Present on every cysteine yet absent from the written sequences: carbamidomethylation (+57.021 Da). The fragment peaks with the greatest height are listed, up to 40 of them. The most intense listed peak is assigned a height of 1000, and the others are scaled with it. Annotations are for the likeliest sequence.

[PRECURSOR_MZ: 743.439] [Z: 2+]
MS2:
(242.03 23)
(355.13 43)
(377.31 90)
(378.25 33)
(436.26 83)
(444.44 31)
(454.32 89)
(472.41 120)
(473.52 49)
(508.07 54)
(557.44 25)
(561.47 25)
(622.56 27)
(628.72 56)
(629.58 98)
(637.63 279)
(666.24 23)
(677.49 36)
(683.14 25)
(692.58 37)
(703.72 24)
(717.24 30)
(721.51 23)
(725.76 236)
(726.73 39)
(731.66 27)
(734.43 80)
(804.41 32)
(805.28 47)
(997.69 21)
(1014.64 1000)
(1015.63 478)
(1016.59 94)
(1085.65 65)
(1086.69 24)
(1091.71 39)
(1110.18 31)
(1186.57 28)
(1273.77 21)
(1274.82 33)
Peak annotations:
- y3, 377.31
- y7, 804.41
- y9, 1014.64
- y9^2, 508.07
- y10, 1085.65
- y11, 1186.57
- y12, 1273.77
- y12^2, 637.63
- b5, 472.41
- y9-NH3, 997.69
- b5-H2O, 454.32
- b11-H2O, 1091.71
- a5, 444.44
- parent-H2O^2, 734.43
- y3 iso1, 378.25
- b5 iso1, 473.52
- y9 iso1, 1015.63
- y10 iso1, 1086.69
Rank 1: LVSTAPLSNLITTR (very strong)
Share of listed intensity explained: 70% | Species: Serendipita vermifera | Neutral mass: 1484.863 Da

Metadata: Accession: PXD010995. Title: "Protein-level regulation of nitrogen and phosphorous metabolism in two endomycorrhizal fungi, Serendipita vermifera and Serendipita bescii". The sample was obtained from Serendipita vermifera MAFF 305830. Conditions of this sample: method: 2D LC-MS/MS, LTQ Orbitrap. The peptides result from digestion with trypsin. Fragment masses are of low resolution, good to about 0.5 m/z.